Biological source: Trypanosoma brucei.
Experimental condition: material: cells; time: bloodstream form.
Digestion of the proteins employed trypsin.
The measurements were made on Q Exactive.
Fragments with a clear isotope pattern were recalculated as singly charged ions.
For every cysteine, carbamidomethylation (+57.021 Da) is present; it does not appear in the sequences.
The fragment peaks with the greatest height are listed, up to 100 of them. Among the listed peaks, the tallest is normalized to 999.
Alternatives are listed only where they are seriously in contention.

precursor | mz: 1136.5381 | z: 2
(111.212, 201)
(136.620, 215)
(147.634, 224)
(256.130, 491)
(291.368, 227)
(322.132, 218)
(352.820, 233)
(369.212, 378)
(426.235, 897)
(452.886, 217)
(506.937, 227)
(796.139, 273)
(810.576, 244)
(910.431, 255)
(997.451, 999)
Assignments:
997.451: y9
426.235: b4
256.130: b2
369.212: b3
910.431: y8
Peptide candidates:
- (fo)-NILGYTDEELVSADFISDSR - 0.40
- anything else - 0.60
Observed mass: 2271.062 Da